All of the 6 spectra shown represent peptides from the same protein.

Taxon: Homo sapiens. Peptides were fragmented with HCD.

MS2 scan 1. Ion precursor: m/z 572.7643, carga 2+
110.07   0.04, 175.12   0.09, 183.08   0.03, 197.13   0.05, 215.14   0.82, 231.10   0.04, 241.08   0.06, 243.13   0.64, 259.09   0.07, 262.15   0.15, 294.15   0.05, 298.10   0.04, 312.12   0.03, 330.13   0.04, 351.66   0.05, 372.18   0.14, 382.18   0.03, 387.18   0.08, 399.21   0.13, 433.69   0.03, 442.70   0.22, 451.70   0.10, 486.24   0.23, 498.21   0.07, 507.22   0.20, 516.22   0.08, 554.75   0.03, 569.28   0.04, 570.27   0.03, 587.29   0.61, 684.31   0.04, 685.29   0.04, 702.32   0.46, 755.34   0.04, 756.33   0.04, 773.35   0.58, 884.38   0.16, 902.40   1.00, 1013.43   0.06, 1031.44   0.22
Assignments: 175.12 y1 | 262.15 y2 | 399.21 y3 | 486.24 y4 | 587.29 y5 | 294.15 y5++ | 702.32 y6 | 351.66 y6++ | 773.35 y7 | 387.18 y7++ | 902.40 y8 | 451.70 y8++ | 1031.44 y9 | 516.22 y9++ | 243.13 b2 | 372.18 b3 | 382.18 y3-NH3 | 569.28 y5-H2O | 684.31 y6-H2O | 685.29 y6-NH3 | 755.34 y7-H2O | 756.33 y7-NH3 | 884.38 y8-H2O | 442.70 y8-H2O++ | 1013.43 y9-H2O | 507.22 y9-H2O++ | 215.14 a2 | 231.10 internal-EE-CO | 241.08 internal-EE-H2O | 259.09 internal-EE | 312.12 internal-EEA-H2O | 330.13 internal-EEA | 110.07 immonium H
Hits:
1) LEEADTSHSR - 99%

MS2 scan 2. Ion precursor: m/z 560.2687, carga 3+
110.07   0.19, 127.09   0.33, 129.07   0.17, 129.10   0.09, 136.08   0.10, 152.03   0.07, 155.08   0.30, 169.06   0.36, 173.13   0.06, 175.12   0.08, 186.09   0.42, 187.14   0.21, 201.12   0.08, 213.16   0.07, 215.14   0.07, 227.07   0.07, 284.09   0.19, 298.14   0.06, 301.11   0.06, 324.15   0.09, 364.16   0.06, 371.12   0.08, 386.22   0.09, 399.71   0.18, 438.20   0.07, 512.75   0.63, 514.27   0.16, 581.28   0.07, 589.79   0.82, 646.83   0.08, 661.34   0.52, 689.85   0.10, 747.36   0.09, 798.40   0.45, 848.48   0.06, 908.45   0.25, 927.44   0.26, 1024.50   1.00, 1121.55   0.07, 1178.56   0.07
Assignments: 175.12 y1 | 386.22 y4 | 514.27 y5 | 661.34 y6 | 798.40 y7 | 399.71 y7++ | 927.44 y8 | 1024.50 y9 | 512.75 y9++ | 1121.55 y10 | 1178.56 y11 | 589.79 y11++ | 689.85 y13++ | 747.36 y14++ | 186.09 b2 | 301.11 b3 | 581.28 y11-NH3++ | 169.06 b2-NH3 | 284.09 b3-NH3 | 371.12 b4-NH3 | 127.09 internal-GP-CO | 155.08 internal-GP | 173.13 internal-SL-CO | 201.12 internal-SL | 324.15 internal-PPE | 364.16 internal-PEH | 110.07 immonium H
Hits:
1) GQDSLGPPEHFQGGPR - 99%

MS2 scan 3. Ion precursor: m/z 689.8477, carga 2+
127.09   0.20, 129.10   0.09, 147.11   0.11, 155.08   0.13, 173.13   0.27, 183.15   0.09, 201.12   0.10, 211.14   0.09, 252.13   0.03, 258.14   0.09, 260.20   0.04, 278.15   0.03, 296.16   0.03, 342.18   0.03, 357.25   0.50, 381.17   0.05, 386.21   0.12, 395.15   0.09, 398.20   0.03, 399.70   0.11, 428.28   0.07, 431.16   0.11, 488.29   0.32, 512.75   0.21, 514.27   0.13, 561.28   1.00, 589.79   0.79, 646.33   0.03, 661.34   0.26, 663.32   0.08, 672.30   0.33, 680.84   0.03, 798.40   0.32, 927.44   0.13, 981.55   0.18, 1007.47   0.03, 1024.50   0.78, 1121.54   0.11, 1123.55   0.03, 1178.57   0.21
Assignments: 386.21 y4 | 514.27 y5 | 661.34 y6 | 798.40 y7 | 399.70 y7++ | 927.44 y8 | 1024.50 y9 | 512.75 y9++ | 1121.54 y10 | 561.28 y10++ | 1178.57 y11 | 589.79 y11++ | 646.33 y12++ | 201.12 b2 | 258.14 b3 | 1007.47 y9-NH3 | 173.13 a2 | 680.84 prec-H2O++ | 127.09 internal-GP-CO | 155.08 internal-GP | 252.13 internal-GPP | 381.17 internal-GPPE
Hits:
1) SLGPPEHFQGGPR - 99%

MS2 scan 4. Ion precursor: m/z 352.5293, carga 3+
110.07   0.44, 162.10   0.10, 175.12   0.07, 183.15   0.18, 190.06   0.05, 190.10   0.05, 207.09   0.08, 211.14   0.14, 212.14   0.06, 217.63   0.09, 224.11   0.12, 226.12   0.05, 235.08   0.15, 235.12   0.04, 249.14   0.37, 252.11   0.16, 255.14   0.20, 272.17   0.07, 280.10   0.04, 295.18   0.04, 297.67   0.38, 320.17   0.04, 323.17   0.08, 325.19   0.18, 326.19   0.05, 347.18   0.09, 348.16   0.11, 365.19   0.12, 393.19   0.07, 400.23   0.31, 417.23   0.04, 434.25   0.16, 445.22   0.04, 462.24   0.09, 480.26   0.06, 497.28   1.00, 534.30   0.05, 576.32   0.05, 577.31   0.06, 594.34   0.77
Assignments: 175.12 y1 | 272.17 y2 | 400.23 y4 | 497.28 y5 | 249.14 y5++ | 594.34 y6 | 297.67 y6++ | 211.14 b2 | 325.19 b3 | 462.24 b4 | 255.14 y2-NH3 | 326.19 y3-NH3 | 480.26 y5-NH3 | 577.31 y6-NH3 | 445.22 b4-NH3 | 183.15 a2 | 434.25 a4 | 224.11 internal-NH-CO | 226.12 internal-PGA | 235.12 internal-HP | 252.11 internal-NH | 323.17 internal-PPGA | 365.19 internal-LNH | 110.07 immonium H
Hits:
1) PLNHPPGAPR - 99%

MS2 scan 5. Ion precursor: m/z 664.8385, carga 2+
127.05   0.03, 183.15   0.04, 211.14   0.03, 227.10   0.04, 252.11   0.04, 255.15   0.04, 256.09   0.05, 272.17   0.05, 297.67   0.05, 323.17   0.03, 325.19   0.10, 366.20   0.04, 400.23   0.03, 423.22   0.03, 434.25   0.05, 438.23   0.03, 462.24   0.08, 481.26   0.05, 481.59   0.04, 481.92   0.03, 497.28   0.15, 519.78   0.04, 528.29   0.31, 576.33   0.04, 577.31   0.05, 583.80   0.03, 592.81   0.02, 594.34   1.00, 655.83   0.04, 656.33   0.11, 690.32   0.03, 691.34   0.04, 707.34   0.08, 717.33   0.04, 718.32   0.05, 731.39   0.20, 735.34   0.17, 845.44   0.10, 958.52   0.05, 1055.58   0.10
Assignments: 272.17 y2 | 400.23 y4 | 497.28 y5 | 594.34 y6 | 297.67 y6++ | 731.39 y7 | 366.20 y7++ | 845.44 y8 | 423.22 y8++ | 958.52 y9 | 1055.58 y10 | 528.29 y10++ | 592.81 y11++ | 735.34 b7 | 255.15 y2-NH3 | 577.31 y6-NH3 | 519.78 y10-NH3++ | 583.80 y11-H2O++ | 127.05 b2-H2O | 256.09 b3-H2O | 717.33 b7-H2O | 707.34 a7 | 655.83 prec-H2O++ | 656.33 prec-NH3++ | 183.15 internal-PL-CO | 211.14 internal-PL | 227.10 internal-EP | 252.11 internal-NH | 323.17 internal-PPGA | 325.19 internal-PLN | 462.24 internal-PLNH
Hits:
1) GSEPLNHPPGAPR - 99%

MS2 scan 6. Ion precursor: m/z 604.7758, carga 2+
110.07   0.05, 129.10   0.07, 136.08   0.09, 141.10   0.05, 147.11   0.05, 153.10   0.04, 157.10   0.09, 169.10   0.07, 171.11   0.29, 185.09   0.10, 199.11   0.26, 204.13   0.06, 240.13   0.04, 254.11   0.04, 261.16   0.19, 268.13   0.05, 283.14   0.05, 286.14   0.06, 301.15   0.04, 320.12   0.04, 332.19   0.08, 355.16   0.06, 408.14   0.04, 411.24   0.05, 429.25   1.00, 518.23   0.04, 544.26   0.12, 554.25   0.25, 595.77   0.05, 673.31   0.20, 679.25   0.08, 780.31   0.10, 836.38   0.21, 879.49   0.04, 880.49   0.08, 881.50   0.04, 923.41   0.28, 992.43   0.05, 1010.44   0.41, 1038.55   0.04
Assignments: 147.11 y1 | 204.13 y2 | 261.16 y3 | 332.19 y4 | 429.25 y5 | 673.31 y7 | 836.38 y8 | 923.41 y9 | 1010.44 y10 | 554.25 y11++ | 199.11 b2 | 286.14 b3 | 780.31 b7 | 129.10 y1-H2O | 992.43 y10-H2O | 268.13 b3-H2O | 355.16 b4-H2O | 518.23 b5-H2O | 171.11 a2 | 595.77 prec-H2O++ | 141.10 internal-PA-CO | 157.10 internal-PS-CO | 169.10 internal-PA | 185.09 internal-PS | 283.14 internal-PAGG | 408.14 internal-YED | 679.25 internal-PSSYED | 136.08 immonium Y
Hits:
1) TPSSYEDPAGGK - 99%

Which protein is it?
Nesprin-4 (SYNE4, Q8N205).

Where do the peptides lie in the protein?
GSEPLNHPPGAPR (12-24), PLNHPPGAPR (15-24), GQDSLGPPEHFQGGPR (51-66), SLGPPEHFQGGPR (54-66), TPSSYEDPAGGK (79-90), LEEADTSHSR (288-297).

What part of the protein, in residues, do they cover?
The covered part amounts to 51 of 404 residues (13%).